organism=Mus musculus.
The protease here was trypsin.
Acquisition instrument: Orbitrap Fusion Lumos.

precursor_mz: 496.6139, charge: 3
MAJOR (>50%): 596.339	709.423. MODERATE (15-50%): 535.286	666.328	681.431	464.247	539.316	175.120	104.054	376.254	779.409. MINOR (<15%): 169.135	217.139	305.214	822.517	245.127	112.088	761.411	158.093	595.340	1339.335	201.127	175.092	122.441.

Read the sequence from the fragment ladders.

A precursor at m/z 496.6139 with charge 3+ means a neutral mass of 1486.820 Da.

The y-ion series, read from the C-terminus, with a start of 19.018 (water plus a proton):
y1 175.120: +156.102 = R
y(n) 464.247: +289.127 = a stretch that the mass alone does not identify
y(n) 535.286: +71.039 = A
y(n) 666.328: +131.042 = M
y(n) 779.409: +113.081 = L/I
Step from the last y ion to MH+: 708.42 = a stretch that the mass alone does not identify

b series, read from the N-terminus, starting from a proton (1.007):
b1 376.254: +375.247 = A with the terminal +304.21
b2 539.316: +163.062 = Y
b3 596.339: +57.023 = G
b4 709.423: +113.084 = L/I
b5 822.517: +113.094 = L/I

So far the sequence reads [TMTpro]-AYGLLMA[289.127]R, with masses in place of the unread parts. I and L are not distinguished.

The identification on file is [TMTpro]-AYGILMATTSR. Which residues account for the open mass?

289.127 = TTS (calculated 289.127)
Calculated mass 1486.814 Da; observed 1486.820 Da.

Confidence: very high
Explained peaks: b3 at 596.339 | b4 at 709.423 | y5 at 535.286 | y6 at 666.328 | a4 at 681.431 | y4 at 464.247 | b2 at 539.316 | y1 at 175.120 | immonium M at 104.054 | b1 at 376.254 | y7 at 779.409 | cleaved tag at 305.214 | b5 at 822.517 | y2-NH3 at 245.127 | immonium R-NH3 at 112.088 | y1-NH3 at 158.093